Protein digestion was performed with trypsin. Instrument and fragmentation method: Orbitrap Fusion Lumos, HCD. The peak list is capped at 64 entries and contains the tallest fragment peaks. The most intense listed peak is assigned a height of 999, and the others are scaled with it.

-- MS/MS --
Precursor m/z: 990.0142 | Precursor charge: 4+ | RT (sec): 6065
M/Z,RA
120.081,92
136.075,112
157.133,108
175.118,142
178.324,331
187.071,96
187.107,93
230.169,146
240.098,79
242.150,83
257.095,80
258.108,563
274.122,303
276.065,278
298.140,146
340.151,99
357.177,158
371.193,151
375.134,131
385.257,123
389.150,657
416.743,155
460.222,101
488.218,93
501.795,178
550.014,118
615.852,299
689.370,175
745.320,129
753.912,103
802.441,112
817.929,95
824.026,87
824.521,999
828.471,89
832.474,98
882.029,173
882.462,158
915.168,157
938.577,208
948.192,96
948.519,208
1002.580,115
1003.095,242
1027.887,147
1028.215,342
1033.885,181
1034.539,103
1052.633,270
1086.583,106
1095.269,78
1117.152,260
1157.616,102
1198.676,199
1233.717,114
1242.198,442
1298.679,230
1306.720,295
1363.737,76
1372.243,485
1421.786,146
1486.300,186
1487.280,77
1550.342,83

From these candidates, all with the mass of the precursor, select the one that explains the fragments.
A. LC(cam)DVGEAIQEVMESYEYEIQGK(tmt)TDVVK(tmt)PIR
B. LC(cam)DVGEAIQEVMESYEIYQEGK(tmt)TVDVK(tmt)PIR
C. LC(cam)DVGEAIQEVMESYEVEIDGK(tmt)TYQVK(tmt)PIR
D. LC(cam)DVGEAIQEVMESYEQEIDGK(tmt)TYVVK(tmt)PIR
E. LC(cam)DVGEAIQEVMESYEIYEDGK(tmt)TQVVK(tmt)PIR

Choice C, LC(cam)DVGEAIQEVMESYEVEIDGK(tmt)TYQVK(tmt)PIR. Series b and y, matched ions: 20 for A, 20 for B, 25 for C, 20 for D and 20 for E.

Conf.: 99%
Interpreted peaks: 175.118: y1 +R, 385.257: y3 +PI, 824.521: y10^2+, 550.014: y10^3+, 882.029: y11^2+ +D, 938.577: y12^2+ +I, 1003.095: y13^2+ +E, 1052.633: y14^2+ +V, 1117.152: y15^2+ +E, 1198.676: y16^2+ +Y, 1242.198: y17^2+ +S, 828.471: y17^3+, 1306.720: y18^2+ +E, 1372.243: y19^2+ +M, 915.168: y19^3+, 1421.786: y20^2+ +V, 948.192: y20^3+, 1486.300: y21^2+ +E, 1550.342: y22^2+ +Q, 1033.885: y22^3+, 1095.269: y24^3+ +AI, 274.122: b2 +LC(cam), 389.150: b3 +D, 488.218: b4 +V, 745.320: b7 +GEA, 1363.737: y19-NH3^2+, 460.222: a4, 187.071: int. GE, 240.098: int. QE-H2O, 242.150: int. IQ, 258.108: int. QE, 276.065: int. C(cam)D, 357.177: int. QEV, 371.193: int. IQE, 375.134: int. C(cam)DV, 136.075: imm. Y, 230.169: tag ion, 948.519: y20^3+ 13C